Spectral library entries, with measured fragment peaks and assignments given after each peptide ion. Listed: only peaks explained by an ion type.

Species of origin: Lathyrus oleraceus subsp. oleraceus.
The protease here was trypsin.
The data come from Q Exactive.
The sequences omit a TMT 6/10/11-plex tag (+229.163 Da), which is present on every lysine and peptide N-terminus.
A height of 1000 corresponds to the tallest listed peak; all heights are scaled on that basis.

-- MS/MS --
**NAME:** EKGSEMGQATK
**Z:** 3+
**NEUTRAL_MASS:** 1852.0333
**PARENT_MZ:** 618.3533
         m/z    Abundance          Ion
--------------------------------------
     230.170         1000      tag ion
     331.218           87          a1+
     359.213          164          b1+
     376.275          301          y1+
     477.323          305          y2+
     548.360          334          y3+
     659.390           71      y4-NH3+
     676.421           73          y4+
     688.868           77         b9++
     733.441          171          y5+
     832.528          173          a4+
     860.525          186          b4+
     864.483           98          y6+
     961.575          565          a5+
     989.568          616          b5+
    1092.612           50          a6+
    1120.606          187          b6+
    1137.576           91          y9+
    1177.636          262          b7+
    1277.690          316          a8+
    1305.682          349          b8+
    1494.839           65         y10+
    1853.046          365   precursor+
Reliability: 99%

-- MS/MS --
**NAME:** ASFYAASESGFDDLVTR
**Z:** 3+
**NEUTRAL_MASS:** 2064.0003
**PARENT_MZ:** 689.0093
         m/z    Abundance          Ion
--------------------------------------
     120.081          254        imm F
     136.076          356        imm Y
     141.066           26 internal AS-H2O
     158.092           44      y1-NH3+
     159.076           24  internal AS
     175.119          184          y1+
     177.102           54 internal GF-CO
     189.087           62 internal SE-CO
     199.071           81 internal SE-H2O
     201.123           53  internal VT
     205.097           38  internal GF
     217.082           65  internal SE
     229.118           40  internal DL
     230.170          149      tag ion
     259.140          102      y2-NH3+
     263.103           32  internal FD
     273.212           44          a1+
     276.167          110          y2+
     301.207          100          b1+
     320.124           25 internal GFD
     344.144           43 internal DDL
     358.208           32      y3-NH3+
     360.244           36          a2+
     375.235           84          y3+
     378.129           76 internal FDD
     388.239          279          b2+
     435.151           45 internal GFDD
     488.319          337          y4+
     507.313          233          a3+
     517.298           73      b3-H2O+
     535.307          782          b3+
     603.345          266          y5+
     670.375          258          a4+
     698.371         1000          b4+
     718.373          185          y6+
     741.413          102          a5+
     769.408          688          b5+
     812.451           37          a6+
     840.445          175          b6+
     865.440          100          y7+
     909.465          129      b7-H2O+
     922.463          204          y8+
     927.477           49          b7+
    1009.495          257          y9+
    1120.528           32     y10-H2O+
    1138.538           40         y10+
    1225.571           48         y11+
Reliability: 99%

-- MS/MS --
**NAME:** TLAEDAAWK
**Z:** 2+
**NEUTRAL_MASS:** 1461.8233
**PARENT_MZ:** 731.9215
         m/z    Abundance          Ion
--------------------------------------
     230.170         1000      tag ion
     303.223          182          a1+
     316.114           39 internal AED
     331.217          471          b1+
     376.275          394          y1+
     416.306           85          a2+
     426.291           38      b2-H2O+
     444.302          276          b2+
     487.344           63          a3+
     515.339          204          b3+
     562.355          314          y2+
     616.388           39          a4+
     633.393          166          y3+
     644.380          132          b4+
     704.429          305          y4+
     759.408          789          b5+
     802.450           23          a6+
     819.456          135          y5+
     830.445          322          b6+
     873.488           39          a7+
     901.483          276          b7+
     948.498           59          y6+
    1019.536          112          y7+
    1059.567           39          a8+
    1087.563           33          b8+
    1132.621           68          y8+
    1462.831          404   precursor+
Reliability: 99%

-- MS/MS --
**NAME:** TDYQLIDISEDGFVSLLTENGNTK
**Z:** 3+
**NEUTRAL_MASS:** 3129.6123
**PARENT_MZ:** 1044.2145
         m/z    Abundance          Ion
--------------------------------------
     120.081          228        imm F
     136.076           22        imm Y
     173.128           35 internal IS-CO
     177.102           33 internal GF-CO
     189.087           32 internal SE-CO
     201.123          128  internal IS
     205.097           26  internal GF
     217.082           84  internal SE
     229.118           58  internal ID
     230.170          263      tag ion
     298.139           36 internal DIS-H2O
     316.152           38 internal DIS
     331.218           28          b1+
     332.108           59 internal SED
     342.202           63 internal LID
     376.275          242          y1+
     389.128           58 internal SEDG
     446.245          260          b2+
     459.313           27      y2-H2O+
     477.323          191          y2+
     581.312           27          a3+
     591.365           85          y3+
     609.308          169          b3+
     648.387          197          y4+
     709.373          115          a4+
     737.367          814          b4+
     745.404           68      y5-NH3+
     762.430          225          y5+
     822.454           99          a5+
     850.450          812          b5+
     873.462           33      y6-H2O+
     874.448           51      y6-NH3+
     891.472          171          y6+
     935.538           37          a6+
     963.534          513          b6+
     975.496           36      y7-NH3+
     992.520          266          y7+
    1078.562         1000          b7+
    1088.584           45      y8-NH3+
    1105.608          132          y8+
    1191.645          206          b8+
    1278.682           47          b9+
    1287.703           27     y10-H2O+
    1305.716           76         y10+
    1407.727           26         b10+
    1579.773           52         b12+
Reliability: 99%